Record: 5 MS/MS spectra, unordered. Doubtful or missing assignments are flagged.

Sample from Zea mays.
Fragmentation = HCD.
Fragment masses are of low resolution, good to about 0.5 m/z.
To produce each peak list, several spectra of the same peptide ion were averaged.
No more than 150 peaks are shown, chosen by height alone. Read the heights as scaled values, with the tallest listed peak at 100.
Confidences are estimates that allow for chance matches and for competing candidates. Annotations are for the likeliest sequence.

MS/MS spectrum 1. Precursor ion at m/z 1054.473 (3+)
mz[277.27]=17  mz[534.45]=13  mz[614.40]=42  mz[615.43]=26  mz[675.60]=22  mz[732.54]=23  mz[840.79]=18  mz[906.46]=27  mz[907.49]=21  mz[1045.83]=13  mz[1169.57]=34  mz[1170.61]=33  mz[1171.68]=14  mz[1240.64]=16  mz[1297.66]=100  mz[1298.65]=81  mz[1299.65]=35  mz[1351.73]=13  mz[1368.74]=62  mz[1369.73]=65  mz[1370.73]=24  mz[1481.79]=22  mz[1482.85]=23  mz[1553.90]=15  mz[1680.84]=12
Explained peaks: 614.40 (b5+) | 732.54 (y14-H2O++) | 840.79 (b15++) | 906.46 (b7+ or y17++) | 1045.83 (b20-H2O++) | 1169.57 (y10+) | 1240.64 (y11+) | 1297.66 (y12+) | 1298.65 (y12+ 13C) | 1351.73 (y13-NH3+) | 1368.74 (y13+) | 1369.73 (y13+ 13C) | 1481.79 (y14+) | 1680.84 (b15+)
Peptide call: RGDWVYENN(deam)GGTC(cam)VAIAGADYC(cam)VVAADTR 75% or RGDWVYEN(deam)NGGTC(cam)VAIAGADYC(cam)VVAADTR 15%
The site of the modification is ambiguous.

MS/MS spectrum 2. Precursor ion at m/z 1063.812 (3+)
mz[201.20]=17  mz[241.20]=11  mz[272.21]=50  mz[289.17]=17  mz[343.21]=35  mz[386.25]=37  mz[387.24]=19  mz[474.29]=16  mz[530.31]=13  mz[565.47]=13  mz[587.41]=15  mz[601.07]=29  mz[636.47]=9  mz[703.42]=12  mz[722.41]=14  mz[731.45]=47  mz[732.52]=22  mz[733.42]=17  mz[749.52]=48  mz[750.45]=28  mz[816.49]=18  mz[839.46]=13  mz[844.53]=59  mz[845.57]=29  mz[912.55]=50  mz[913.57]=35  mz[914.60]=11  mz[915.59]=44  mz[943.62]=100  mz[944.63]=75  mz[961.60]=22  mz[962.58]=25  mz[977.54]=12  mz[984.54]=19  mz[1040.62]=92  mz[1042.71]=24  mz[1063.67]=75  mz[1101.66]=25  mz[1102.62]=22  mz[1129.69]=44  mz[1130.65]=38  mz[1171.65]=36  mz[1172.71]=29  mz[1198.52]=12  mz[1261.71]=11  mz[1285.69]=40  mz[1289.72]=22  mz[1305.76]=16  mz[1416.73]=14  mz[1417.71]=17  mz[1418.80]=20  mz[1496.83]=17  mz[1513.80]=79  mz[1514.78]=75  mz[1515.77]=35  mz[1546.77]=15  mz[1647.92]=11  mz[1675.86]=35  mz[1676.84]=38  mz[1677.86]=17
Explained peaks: 272.21 (y2+) | 386.25 (y3+) | 565.47 (b9++) | 703.42 (a6+) | 731.45 (b6+) | 732.52 (b6+ 13C) | 749.52 (y6+) | 750.45 (y6+ 13C) | 816.49 (a7+) | 844.53 (b7+) | 845.57 (b7+ 13C) | 912.55 (y7+) | 913.57 (y7+ 13C) | 915.59 (a8+) | 943.62 (b8+) | 944.63 (b8+ 13C) | 1040.62 (y9+) | 1101.66 (a9+) | 1129.69 (b9+) | 1130.65 (b9+ 13C) | 1171.65 (y10+) | 1172.71 (y10+ 13C) | 1261.71 (a10+) | 1285.69 (y11+) | 1289.72 (b10+) | 1416.73 (y12+) | 1418.80 (b11+) | 1513.80 (y13+) | 1514.78 (y13+ 13C)
Peptide call: RYPNAEIVWC(cam)Q(deam)EEPMNMGAYSYINPR 60% or RYPNAEIVWC(cam)QEEPMN(deam)MGAYSYINPR 35%
The site of the modification is ambiguous.

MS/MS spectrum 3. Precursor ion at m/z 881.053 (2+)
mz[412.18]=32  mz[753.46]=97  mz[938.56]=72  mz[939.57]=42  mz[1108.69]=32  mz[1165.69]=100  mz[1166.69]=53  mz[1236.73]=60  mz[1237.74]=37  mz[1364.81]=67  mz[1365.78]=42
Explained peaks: 753.46 (y7+) | 938.56 (y9+) | 939.57 (y9+ 13C) | 1108.69 (y11+) | 1165.69 (y12+) | 1166.69 (y12+ 13C) | 1236.73 (y13+) | 1237.74 (y13+ 13C) | 1364.81 (y15+) | 1365.78 (y15+ 13C)
Peptide call: VALLGAAGGIGQPLGLLIK 90%
Bond coverage: 6 of 18

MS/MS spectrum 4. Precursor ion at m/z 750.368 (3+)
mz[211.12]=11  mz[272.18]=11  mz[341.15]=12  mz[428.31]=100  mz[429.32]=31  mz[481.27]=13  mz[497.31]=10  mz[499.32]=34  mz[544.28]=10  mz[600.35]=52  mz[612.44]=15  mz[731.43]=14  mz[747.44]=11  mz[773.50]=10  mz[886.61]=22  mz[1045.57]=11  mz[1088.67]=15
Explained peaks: 272.18 (b5++) | 428.31 (y4+) | 429.32 (y4+ 13C) | 481.27 (y5-H2O+) | 499.32 (y5+) | 612.44 (y6+) | 886.61 (y8+) | 1088.67 (y10+)
Peptide call: SDINIVSNASC(cam)TTNC(cam)LAPLAK 90%
Bond coverage: 6 of 20
From protein: Glyceraldehyde-3-phosphate dehydrogenase 3, cytosolic (GAPC3, Q43247)
Protein positions: 144-164

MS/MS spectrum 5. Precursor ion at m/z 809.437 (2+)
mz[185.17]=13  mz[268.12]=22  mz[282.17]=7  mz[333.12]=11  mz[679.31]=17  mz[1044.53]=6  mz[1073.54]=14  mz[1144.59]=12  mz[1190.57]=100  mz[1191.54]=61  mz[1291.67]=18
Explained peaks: 679.31 (y7+) | 1190.57 (y12+) | 1191.54 (y12+ 13C) | 1291.67 (y13+)
Peptide call: VNLTPVALMEGGAFAK 60%